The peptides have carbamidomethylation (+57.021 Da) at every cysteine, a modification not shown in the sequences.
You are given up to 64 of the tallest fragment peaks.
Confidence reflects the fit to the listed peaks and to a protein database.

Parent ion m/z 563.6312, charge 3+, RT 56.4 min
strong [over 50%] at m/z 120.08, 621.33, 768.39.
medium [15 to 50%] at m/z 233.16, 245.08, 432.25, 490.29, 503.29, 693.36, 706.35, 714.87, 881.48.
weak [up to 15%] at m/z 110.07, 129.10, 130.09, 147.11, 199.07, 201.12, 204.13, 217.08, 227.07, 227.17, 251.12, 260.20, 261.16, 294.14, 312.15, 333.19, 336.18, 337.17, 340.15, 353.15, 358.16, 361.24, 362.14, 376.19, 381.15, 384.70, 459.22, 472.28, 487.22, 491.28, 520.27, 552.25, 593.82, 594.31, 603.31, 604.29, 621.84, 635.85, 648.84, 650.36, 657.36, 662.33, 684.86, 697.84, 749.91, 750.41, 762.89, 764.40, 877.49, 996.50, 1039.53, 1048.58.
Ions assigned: 333.19 [y3], 432.25 [y4], 503.29 [y5], 650.36 [y6], 764.40 [y7], 877.49 [y8], 1048.58 [y9], 621.84 [y11^2], 657.36 [y12^2], 714.87 [y13^2], 261.16 [b2], 376.19 [b3], 1039.53 [b9], 520.27 [b9^2], 648.84 [y12-17^2], 706.35 [y13-17^2], 233.16 [a2], 381.15 [int(DAGH)], 110.07 [immonium H], 120.08 [immonium F]
Sequence: FLDAGHK(carb)LNFAVASR [0.90]
Mods: carbamylation on K7; Calculated monoisotopic mass: 1687.8794 Da; Precursor mass error: -4.5 ppm; Share of listed intensity explained: 39%; Bonds covered: 10 of 14; Organism: Homo sapiens; Neutral mass: 1687.872 Da

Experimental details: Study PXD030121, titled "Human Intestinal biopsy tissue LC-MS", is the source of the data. The sample originates from Homo sapiens. Conditions of this sample: material: colon biopsy tissue; clinical group: severe ulcerative colitis; treatment: none (no infliximab history). Enzymatic digestion was performed using trypsin. Which instrument and fragmentation? Orbitrap Exploris 480 and HCD.